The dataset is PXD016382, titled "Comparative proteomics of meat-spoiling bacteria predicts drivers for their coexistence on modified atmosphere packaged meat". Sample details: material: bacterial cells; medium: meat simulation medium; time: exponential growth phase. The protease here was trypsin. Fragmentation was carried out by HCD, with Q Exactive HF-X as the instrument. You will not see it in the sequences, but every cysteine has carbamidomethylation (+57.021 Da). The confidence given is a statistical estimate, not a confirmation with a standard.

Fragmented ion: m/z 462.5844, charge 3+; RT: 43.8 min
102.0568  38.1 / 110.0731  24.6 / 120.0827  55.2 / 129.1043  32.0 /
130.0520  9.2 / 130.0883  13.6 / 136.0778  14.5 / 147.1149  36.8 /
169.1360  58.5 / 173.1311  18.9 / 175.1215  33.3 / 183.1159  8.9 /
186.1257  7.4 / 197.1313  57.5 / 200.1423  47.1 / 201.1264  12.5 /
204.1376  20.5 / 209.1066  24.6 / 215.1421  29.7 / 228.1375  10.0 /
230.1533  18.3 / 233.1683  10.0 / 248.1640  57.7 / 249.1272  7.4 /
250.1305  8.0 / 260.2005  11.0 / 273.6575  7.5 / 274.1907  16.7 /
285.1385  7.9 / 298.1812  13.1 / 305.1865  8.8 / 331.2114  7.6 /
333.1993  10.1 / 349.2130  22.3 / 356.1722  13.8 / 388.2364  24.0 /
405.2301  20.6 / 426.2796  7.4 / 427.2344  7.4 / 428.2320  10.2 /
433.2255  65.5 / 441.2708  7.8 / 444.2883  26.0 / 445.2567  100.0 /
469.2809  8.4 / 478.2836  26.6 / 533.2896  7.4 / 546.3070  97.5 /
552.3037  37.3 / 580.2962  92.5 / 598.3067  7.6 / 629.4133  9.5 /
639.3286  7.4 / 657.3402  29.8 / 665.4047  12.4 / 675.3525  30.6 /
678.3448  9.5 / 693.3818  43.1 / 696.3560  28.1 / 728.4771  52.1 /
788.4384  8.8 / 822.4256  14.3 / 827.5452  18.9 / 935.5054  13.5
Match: ELAHFLETGNVR (99%)
PTMs: none | Formula: C61H96N18O19 | Calculated monoisotopic mass: 1384.7099 Da | Backbone bonds with an ion: 8 of 11 | Precursor neutral mass: 1384.731 Da | Order not fixed by the main ion series: E1-H4
Annotated peaks: y4 445.26; y5 546.31; b5-H2O 580.30; b4-H2O 433.23; immonium F 120.08; b6-H2O 693.38; a1 102.06; y1 175.12; y6 675.35; y6-H2O 657.34; a2 215.14; immonium H 110.07; int. AH 209.11; y3 388.24; y2 274.19; b7-H2O 822.43; y8 935.51; y4-NH3 428.23; y7 788.44; int. HF 285.14; b5 598.31; y5(2+) 273.66